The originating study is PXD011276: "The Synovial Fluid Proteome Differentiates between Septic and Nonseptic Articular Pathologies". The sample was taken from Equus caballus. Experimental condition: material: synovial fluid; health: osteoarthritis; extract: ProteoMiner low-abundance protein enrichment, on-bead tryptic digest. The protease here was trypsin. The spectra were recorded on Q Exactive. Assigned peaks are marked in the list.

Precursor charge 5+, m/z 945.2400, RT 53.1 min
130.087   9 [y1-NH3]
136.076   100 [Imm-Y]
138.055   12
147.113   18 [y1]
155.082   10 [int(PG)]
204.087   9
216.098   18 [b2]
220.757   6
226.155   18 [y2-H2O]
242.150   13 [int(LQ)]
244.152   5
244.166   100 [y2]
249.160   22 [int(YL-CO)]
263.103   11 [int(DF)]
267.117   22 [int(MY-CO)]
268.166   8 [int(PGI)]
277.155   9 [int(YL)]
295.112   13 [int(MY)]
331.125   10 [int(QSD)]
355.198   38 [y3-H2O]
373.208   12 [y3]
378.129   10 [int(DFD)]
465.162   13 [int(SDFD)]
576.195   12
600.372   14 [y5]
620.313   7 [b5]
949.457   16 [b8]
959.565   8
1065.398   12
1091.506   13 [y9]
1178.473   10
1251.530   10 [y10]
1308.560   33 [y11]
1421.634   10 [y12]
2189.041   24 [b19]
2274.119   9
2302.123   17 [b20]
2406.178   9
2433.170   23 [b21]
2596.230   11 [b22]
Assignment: TNTFRPTMPEEVTRPNYPGIMYLQSDFDLGC(+57.02)TC(+57.02)DDKVEPK (prob. 0.90)
Explained intensity: 87% | Bond coverage: 15 of 39 | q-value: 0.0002 | From protein: Autotaxin (ENPP2, A0A3Q2HYR4) | Position in protein: 660-699 | Protein's organism: Equus caballus | Measured neutral mass: 4721.164 Da | Residues whose order the peaks leave open: T1-N2, T3-R5, P6-M8, P9-G19, L23-D28, T32-D35, K36-V37